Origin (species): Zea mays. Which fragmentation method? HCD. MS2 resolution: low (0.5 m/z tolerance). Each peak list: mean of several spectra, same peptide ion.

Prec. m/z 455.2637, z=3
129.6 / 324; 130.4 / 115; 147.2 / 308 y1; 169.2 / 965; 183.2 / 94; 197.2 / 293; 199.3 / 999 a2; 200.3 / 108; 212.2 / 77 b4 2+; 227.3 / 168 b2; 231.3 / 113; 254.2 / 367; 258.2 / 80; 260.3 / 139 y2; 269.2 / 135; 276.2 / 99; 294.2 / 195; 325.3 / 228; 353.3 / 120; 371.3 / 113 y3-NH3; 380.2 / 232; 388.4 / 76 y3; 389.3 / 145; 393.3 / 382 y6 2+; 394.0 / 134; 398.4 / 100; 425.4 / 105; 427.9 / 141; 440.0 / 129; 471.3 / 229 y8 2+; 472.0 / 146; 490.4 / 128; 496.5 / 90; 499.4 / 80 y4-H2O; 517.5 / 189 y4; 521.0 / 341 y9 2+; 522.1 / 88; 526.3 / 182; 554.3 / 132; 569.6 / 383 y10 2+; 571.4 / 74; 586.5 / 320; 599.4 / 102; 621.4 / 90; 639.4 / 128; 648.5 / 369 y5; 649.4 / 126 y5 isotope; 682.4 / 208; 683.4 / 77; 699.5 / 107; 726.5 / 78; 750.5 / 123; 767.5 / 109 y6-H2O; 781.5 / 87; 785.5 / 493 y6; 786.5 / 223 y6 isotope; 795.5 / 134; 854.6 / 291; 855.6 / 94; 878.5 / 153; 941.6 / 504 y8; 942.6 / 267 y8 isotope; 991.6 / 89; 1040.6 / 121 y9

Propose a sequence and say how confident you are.
ILPVGVHMEQLK
Confidence in the match: 99%
Other candidates: n/a

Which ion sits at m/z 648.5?
For m/z 648.5, the assignment is y5: the last 5 residues (MEQLK), charge 1+.

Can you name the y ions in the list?
y1, y2, y3, y4, y5, y6, y8, y9 and y10.

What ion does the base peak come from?
What appears at m/z 199.3 is a2, namely the first 2 residues (IL), charge 1+, minus CO.

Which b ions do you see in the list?
b2 and b4.